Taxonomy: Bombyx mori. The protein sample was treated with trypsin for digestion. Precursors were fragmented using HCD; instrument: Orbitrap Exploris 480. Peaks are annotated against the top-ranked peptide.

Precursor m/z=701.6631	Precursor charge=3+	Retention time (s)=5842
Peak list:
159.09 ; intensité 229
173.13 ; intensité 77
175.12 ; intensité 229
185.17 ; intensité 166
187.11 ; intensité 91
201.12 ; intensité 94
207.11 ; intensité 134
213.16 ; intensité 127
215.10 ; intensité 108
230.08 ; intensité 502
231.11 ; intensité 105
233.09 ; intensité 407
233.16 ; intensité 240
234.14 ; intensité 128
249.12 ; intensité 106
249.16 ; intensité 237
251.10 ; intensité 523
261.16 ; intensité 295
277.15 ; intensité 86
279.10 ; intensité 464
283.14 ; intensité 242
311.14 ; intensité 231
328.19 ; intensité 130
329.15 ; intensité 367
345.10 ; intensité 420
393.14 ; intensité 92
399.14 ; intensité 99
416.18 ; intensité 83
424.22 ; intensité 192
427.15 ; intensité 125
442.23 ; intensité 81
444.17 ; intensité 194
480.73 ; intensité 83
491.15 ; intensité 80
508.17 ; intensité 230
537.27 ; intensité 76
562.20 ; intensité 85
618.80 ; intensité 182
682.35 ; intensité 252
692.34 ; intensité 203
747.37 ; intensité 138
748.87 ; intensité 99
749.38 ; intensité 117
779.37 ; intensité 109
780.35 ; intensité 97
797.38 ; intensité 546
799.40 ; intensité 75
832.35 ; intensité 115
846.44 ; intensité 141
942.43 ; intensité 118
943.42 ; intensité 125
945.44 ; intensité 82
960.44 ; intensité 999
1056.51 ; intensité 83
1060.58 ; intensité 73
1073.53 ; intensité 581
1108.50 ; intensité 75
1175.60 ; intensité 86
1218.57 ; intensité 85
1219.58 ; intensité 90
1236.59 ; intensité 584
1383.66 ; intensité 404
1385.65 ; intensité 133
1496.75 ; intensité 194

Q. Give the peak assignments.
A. y2 = 234.14 | y5 = 682.35 | y6 = 797.38 | y7 = 960.44 | y7^2 = 480.73 | y8 = 1073.53 | y8^2 = 537.27 | y9 = 1236.59 | y9^2 = 618.80 | y10 = 1383.66 | y10^2 = 692.34 | y11 = 1496.75 | y11^2 = 748.87 | b2 = 279.10 | b3 = 393.14 | b4 = 508.17 | y6-H2O = 779.37 | y6-NH3 = 780.35 | y7-H2O = 942.43 | y7-NH3 = 943.42 | y8-NH3 = 1056.51 | y9-H2O = 1218.57 | y9-NH3 = 1219.58 | b4-NH3 = 491.15 | a2 = 251.10 | VL-CO internal = 185.17 | DV-CO internal = 187.11 | VL internal = 213.16 | DV internal = 215.10 | DN internal = 230.08 | LF-CO internal = 233.16 | YI-CO internal = 249.16 | LF internal = 261.16 | YI internal = 277.15 | FY-CO internal = 283.14 | FY internal = 311.14 | DVL internal = 328.19 | NDV internal = 329.15 | DND internal = 345.10 | LFY internal = 424.22 | NDVL internal = 442.23 | DNDV internal = 444.17 | y11^2 isotope = 749.38

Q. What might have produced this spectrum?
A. YDNDVLFYIYN(deam)REYSK
Conf.: almost certain
Competing matches: -